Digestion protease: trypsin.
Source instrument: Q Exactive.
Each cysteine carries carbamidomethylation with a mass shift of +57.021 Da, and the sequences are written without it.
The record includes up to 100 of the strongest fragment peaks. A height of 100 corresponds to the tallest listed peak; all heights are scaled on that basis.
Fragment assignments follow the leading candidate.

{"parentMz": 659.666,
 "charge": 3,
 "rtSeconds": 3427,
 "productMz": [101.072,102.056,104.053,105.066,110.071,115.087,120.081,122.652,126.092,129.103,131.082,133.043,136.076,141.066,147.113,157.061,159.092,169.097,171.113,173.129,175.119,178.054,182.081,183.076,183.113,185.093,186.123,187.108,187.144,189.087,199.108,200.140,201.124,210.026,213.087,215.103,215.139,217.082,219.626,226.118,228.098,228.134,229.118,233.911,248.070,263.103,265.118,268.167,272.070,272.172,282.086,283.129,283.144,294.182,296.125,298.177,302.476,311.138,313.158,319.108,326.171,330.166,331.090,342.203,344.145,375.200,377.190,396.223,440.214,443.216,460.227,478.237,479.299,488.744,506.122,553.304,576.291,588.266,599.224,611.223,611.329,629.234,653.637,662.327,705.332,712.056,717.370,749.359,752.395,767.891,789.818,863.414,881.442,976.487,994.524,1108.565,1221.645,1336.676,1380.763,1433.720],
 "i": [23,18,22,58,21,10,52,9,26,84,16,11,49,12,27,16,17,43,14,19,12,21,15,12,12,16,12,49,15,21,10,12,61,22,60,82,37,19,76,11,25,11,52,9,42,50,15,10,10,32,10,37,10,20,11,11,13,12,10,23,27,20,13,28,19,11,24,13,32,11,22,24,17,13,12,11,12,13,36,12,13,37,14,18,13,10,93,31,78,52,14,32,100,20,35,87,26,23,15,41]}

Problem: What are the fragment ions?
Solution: 102.056 imm. E | 120.081 imm. F | 129.103 y1-H2O | 147.113 y1 | 187.108 a2 | 215.103 b2 | 294.182 y2 | 326.171 int PDI | 330.166 int IDT | 344.145 int DID | 440.214 int PDIN | 443.216 b4 | 479.299 y4 | 611.329 y11^2 | 717.370 y13^2 | 752.395 y7 | 767.891 y14^2 | 881.442 y8 | 994.524 y9 | 1108.565 y10 | 1221.645 y11 | 1336.676 y12 | 1433.720 y13

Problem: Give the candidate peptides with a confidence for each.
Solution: VDIDTPDINIEGSEGKFK - 99%

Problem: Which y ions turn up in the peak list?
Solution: y1, y2, y4, y7, y8, y9, y10, y11, y12, y13 and y14.